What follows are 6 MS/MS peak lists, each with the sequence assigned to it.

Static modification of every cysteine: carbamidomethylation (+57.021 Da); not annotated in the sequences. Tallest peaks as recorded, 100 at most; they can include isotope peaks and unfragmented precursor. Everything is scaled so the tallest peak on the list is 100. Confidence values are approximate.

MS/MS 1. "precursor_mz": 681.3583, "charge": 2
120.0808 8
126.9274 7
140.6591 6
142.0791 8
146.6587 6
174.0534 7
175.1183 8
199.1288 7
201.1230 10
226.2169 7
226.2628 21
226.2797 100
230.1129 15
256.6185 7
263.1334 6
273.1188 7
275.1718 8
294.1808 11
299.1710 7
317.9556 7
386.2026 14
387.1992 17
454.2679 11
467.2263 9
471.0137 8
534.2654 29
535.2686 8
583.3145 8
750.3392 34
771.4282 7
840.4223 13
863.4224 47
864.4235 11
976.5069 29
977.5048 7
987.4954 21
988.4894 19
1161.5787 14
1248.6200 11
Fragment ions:
175.1183: y1 +R
387.1992: y3 +PD
534.2654: y4 +F
750.3392: y6 +TD
863.4224: y7 +L
976.5069: y8 +L
1161.5787: y10 +GQ
1248.6200: y11 +S
201.1230: b2 +LS
386.2026: b4 +GQ
273.1188: y2-NH3
299.1710: internal-GQL
120.0808: immonium F
535.2686: y4 13C
864.4235: y7 13C
977.5048: y8 13C
Putative peptide: LSGQLLTDFPDR (0.99)
Molecular formula: C60H96N16O20 | Calculated mass: 1360.6987 Da | Precursor mass error: +2.5 ppm | Matched intensity: 45% | Cleavages seen: 8 of 11 | Species: Chlamydomonas reinhardtii | Measured neutral mass: 1360.702 Da

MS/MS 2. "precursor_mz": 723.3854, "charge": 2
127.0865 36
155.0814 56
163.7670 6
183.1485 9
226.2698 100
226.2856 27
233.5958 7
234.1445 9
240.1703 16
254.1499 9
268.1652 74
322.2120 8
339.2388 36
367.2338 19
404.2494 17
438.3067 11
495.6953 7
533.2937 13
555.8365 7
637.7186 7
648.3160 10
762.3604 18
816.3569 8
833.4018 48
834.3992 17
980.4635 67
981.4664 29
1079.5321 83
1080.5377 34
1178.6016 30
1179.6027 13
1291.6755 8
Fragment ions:
234.1445: y2 +SK
404.2494: y4 +GI
533.2937: y5 +E
648.3160: y6 +D
762.3604: y7 +N
833.4018: y8 +A
980.4635: y9 +F
1079.5321: y10 +V
1178.6016: y11 +V
1291.6755: y12 +L
155.0814: b2 +GP
268.1652: b3 +L
367.2338: b4 +V
127.0865: a2
240.1703: a3
339.2388: a4
834.3992: y8 13C
981.4664: y9 13C
1080.5377: y10 13C
1179.6027: y11 13C
Putative peptide: GPLVVFANDEGISK (0.99)
Molecular formula: C65H104N16O21 | Calculated mass: 1444.7562 Da | Precursor mass error: +0.0 ppm | Matched intensity: 76% | Cleavages seen: 10 of 13 | Species: Chlamydomonas reinhardtii | Measured neutral mass: 1444.756 Da

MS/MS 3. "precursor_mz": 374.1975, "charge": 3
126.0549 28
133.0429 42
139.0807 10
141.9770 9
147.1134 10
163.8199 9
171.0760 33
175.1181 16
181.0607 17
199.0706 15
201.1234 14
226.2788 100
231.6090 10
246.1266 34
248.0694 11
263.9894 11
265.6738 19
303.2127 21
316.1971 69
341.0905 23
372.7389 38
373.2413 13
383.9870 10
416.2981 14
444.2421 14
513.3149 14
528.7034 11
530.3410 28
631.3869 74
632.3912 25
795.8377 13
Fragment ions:
175.1181: y1 +R
303.2127: y2 +K
416.2981: y3 +L
530.3410: y4 +N
265.6738: y4 2+
631.3869: y5 +T
316.1971: y5 2+
513.3149: y4-NH3
444.2421: y7-NH3 2+
199.0706: b2-H2O
248.0694: internal-SC
133.0429: immonium C(cam)
632.3912: y5 13C
Putative peptide: ESCITNLKR (0.99)
Molecular formula: C45H81N15O16S | Calculated mass: 1119.5706 Da | Precursor mass error: +0.0 ppm | Matched intensity: 48% | Cleavages seen: 5 of 8 | Species: Chlamydomonas reinhardtii | Measured neutral mass: 1119.571 Da

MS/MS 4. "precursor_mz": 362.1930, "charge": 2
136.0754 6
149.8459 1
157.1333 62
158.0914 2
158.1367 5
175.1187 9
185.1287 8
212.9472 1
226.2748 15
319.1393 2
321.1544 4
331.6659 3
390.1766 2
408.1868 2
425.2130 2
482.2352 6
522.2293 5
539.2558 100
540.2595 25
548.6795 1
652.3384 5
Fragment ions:
175.1187: y1 +R
425.2130: y3 +SY
482.2352: y4 +G
539.2558: y5 +G
652.3384: y6 +L
185.1287: b2 +AL
158.0914: y1-NH3
321.1544: y2-NH3
408.1868: y3-NH3
522.2293: y5-NH3
157.1333: a2
136.0754: immonium Y
158.1367: a2 13C
540.2595: y5 13C
Putative peptide: ALGGSYR (0.99)
Molecular formula: C31H50N10O10 | Calculated mass: 722.3711 Da | Precursor mass error: +0.4 ppm | Matched intensity: 91% | Cleavages seen: 5 of 6 | Species: Chlamydomonas reinhardtii | Measured neutral mass: 722.371 Da

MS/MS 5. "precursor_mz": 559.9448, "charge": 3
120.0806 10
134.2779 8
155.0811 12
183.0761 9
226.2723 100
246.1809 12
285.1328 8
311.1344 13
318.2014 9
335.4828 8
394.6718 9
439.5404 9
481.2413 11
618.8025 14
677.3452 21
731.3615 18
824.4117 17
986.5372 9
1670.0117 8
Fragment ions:
246.1809: y2 +VK
677.3452: y7
824.4117: y8 +F
481.2413: y9 2+ +H
618.8025: y11 2+ +FQ
183.0761: b2-NH3
311.1344: b3-H2O
285.1328: internal-HF
120.0806: immonium F
Putative peptide: QAEIFQHFASDSAVK (0.90)
Molecular formula: C75H112N20O24 | Calculated mass: 1676.8158 Da | Precursor mass error: -1.9 ppm | Matched intensity: 38% | Cleavages seen: 5 of 14 | Species: Chlamydomonas reinhardtii | Measured neutral mass: 1676.813 Da

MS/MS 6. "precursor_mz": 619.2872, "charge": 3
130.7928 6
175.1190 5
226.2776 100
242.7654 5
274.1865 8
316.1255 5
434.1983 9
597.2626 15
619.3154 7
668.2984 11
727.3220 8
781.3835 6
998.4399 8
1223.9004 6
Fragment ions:
175.1190: y1 +R
434.1983: y4 +GSD
597.2626: y5 +Y
668.2984: y6 +A
781.3835: y7 +I
998.4399: y9 +GC
727.3220: b7-H2O
Putative peptide: ETNADITIGCIAYGSDR (0.90)
Molecular formula: C76H122N22O30S | Calculated mass: 1854.8418 Da | Precursor mass error: -1.1 ppm | Matched intensity: 31% | Cleavages seen: 6 of 16 | Species: Chlamydomonas reinhardtii | Measured neutral mass: 1854.840 Da

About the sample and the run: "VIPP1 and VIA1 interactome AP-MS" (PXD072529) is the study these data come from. Species listed for the study: Synechocystis sp. PCC 6803 and Chlamydomonas reinhardtii. Digitonin lysis, anti-VIPP1 (Protein A Dynabeads) or anti-FLAG M2 immunoprecipitation, SDS-PAGE, in-gel reduction, alkylation and trypsin digestion; nano-LC C18 with Orbitrap Exploris 480 FAIMS DDA or Orbitrap Astral DIA. Protease: trypsin. Fragmentation method: HCD.